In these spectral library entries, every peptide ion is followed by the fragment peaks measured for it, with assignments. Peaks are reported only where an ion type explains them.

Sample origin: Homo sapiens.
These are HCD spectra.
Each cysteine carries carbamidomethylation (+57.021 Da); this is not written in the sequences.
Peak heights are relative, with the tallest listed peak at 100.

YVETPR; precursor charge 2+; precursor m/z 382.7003
136.0757: 100 <Y immonium>
158.0922: 2 <y1-NH3>
175.1189: 12 <y1>
235.1441: 68 <a2>
255.1447: 14 <y2-NH3>
263.1394: 6 <b2>
272.1716: 9 <y2>
373.2188: 14 <y3>
484.2509: 20 <y4-H2O>
502.2625: 46 <y4>
601.3266: 12 <y5>
ID confidence: 0.99

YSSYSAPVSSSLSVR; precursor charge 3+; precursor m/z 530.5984
136.0756: 100 <Y immonium>
175.1188: 61 <y1>
223.1074: 44 <a2>
233.0914: 15 <b2-H2O>
251.1028: 24 <b2>
274.1874: 14 <y2>
284.1603: 12 <internal PVS>
320.1242: 24 <b3-H2O>
361.2189: 56 <y3>
474.3021: 41 <y4>
561.3349: 43 <y5>
641.2539: 12 <b6-H2O>
648.3656: 40 <y6>
717.3895: 18 <y7-H2O>
735.4005: 95 <y7>
817.4366: 18 <y8-NH3>
ID confidence: 0.99